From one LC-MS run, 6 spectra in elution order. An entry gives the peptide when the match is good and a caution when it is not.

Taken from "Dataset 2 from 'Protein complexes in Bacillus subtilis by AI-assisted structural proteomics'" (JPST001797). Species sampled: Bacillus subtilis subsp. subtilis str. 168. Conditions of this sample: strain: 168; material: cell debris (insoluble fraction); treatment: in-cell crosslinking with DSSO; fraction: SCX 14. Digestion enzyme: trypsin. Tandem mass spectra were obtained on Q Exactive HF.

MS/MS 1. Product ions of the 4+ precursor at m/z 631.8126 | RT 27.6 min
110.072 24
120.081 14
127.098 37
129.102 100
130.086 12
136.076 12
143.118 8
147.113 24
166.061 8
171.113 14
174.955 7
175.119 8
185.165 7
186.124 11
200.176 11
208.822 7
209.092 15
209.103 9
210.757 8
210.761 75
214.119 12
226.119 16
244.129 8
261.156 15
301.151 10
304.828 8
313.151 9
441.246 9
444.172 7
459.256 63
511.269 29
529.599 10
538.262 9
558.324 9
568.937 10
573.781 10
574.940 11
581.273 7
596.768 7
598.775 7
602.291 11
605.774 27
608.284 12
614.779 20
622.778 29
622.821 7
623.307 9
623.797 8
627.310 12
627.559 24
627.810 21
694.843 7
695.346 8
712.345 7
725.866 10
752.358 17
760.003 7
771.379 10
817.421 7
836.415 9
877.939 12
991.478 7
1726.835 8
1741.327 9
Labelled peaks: 110.072 immonium H, 129.102 y1-18, 130.086 y1-17, 136.076 immonium Y, 147.113 y1, 186.124 a2, 214.119 b2, 244.129 y2-17, 261.156 y2, 301.151 a3, 313.151 PTN internal, 441.246 y4-18, 444.172 b4, 459.256 y4, 511.269 y9^2+, 529.599 y14^3+, 538.262 b10^2+, 558.324 y5, 573.781 b11^2+, 627.310 precursor-18^4+, 627.559 precursor-17^4+, 627.810 precursor-17^4+ 13C, 694.843 b13^2+, 695.346 b13^2+ 13C, 752.358 b14^2+, 836.415 y7, 877.939 y16^2+
Peptide: VNDDKPTPAHALEDGKDYVPTNK
Probability: 99%
Formula: C109H170N30O39

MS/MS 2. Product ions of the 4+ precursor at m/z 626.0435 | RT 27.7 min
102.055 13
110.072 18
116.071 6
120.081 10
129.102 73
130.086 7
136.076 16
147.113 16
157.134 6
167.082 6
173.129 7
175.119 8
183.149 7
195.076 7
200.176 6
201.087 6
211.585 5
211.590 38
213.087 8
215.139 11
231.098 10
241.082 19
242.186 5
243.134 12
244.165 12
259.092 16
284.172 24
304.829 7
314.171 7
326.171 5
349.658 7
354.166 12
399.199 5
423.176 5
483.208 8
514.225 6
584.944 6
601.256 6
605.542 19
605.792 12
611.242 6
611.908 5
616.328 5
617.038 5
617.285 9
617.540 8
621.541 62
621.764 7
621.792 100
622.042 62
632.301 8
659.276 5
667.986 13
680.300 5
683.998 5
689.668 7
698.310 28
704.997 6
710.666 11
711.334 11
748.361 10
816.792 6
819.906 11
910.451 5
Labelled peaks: 102.055 a1, 110.072 immonium H, 129.102 y1-18, 130.086 y1-17, 147.113 y1, 201.087 EA internal, 215.139 EI-28 internal, 231.098 a2, 241.082 b2-18, 242.186 LK internal, 243.134 EI internal, 259.092 b2, 284.172 y2, 314.171 IEA internal, 349.658 y6^2+, 354.166 b3-18, 399.199 y3, 423.176 y7^2+, 483.208 b4-18, 514.225 y4, 601.256 y5, 621.541 precursor-18^4+, 621.792 precursor-17^4+, 622.042 precursor-17^4+ 13C, 659.276 y11^2+, 680.300 y6-18, 698.310 y6, 710.666 y18^3+, 748.361 y19^3+, 819.906 b14-18^2+, 910.451 b8-18
Peptide: EEIEALKDQKPLM(+15.99)DM(+15.99)PSDDHK
Probability: 99%
Formula: C104H169N27O40S2

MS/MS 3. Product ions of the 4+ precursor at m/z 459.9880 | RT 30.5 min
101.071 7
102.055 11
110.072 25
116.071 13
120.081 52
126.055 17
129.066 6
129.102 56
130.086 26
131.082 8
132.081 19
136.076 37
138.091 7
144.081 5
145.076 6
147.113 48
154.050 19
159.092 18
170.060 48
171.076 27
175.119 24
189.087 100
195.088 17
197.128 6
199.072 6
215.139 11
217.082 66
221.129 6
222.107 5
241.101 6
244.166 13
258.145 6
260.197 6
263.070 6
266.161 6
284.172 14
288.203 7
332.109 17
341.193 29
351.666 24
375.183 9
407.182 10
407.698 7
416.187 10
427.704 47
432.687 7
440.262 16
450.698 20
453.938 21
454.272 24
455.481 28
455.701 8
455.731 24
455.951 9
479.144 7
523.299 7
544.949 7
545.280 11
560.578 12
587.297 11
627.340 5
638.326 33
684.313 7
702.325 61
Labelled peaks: nothing assigned
Peptide: unidentified

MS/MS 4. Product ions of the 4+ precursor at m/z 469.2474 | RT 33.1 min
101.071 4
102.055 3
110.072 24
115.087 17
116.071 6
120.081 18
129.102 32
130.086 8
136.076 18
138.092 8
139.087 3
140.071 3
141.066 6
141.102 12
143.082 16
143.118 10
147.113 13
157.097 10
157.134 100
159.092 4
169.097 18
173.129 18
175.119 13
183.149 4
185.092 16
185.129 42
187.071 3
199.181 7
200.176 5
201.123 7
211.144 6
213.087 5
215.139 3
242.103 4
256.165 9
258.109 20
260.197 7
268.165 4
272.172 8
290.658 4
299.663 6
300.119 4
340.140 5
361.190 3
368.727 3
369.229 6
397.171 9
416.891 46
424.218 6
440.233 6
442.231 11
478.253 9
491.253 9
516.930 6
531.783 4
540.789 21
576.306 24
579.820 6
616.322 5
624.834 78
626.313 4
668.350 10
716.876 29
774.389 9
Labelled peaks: 102.055 immonium E, 110.072 immonium H, 115.087 AA-28 internal, 141.102 PA-28 internal, 143.082 AA internal, 157.097 PS-28 internal, 157.134 a2, 159.092 immonium W, 169.097 PA internal, 173.129 VT-28 internal, 175.119 y1, 185.092 PS internal, 185.129 b2, 187.071 AD internal, 201.123 VT internal, 213.087 DP internal, 256.165 b3, 258.109 AAD internal, 268.165 PAV internal, 272.172 y2, 300.119 DPS internal, 397.171 DPSP internal, 416.891 y10^3+, 424.218 b5-18, 442.231 b5, 478.253 y12^3+, 491.253 y7^2+, 531.783 y8-18^2+, 540.789 y8^2+, 576.306 y9^2+, 616.322 y10-17^2+, 624.834 y10^2+, 626.313 b7, 668.350 y11^2+, 716.876 y12^2+, 774.389 y13^2+
Peptide: AIAADPSPAVTEWHRPR
Probability: 99%
Formula: C83H128N26O24

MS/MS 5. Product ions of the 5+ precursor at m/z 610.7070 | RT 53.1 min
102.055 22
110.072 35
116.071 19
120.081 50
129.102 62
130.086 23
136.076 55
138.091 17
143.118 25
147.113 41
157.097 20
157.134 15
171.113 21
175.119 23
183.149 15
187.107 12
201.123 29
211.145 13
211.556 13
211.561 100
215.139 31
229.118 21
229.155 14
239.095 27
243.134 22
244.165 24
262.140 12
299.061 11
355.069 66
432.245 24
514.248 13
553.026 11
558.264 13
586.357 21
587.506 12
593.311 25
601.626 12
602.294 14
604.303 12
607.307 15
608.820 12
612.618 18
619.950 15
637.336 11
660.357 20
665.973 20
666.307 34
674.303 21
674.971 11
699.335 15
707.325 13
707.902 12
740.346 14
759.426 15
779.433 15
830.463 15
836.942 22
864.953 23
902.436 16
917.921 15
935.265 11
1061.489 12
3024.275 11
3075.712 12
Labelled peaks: nothing assigned
Peptide: unknown

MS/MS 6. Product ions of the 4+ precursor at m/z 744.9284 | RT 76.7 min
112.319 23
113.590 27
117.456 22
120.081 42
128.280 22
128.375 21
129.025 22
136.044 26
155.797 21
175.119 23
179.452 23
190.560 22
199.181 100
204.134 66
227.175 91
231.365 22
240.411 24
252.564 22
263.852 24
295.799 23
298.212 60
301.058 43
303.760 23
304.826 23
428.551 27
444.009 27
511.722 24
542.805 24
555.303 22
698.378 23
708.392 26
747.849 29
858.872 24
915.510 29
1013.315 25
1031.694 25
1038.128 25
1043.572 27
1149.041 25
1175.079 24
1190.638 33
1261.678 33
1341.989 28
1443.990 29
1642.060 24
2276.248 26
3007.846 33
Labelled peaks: nothing assigned
Peptide: not identified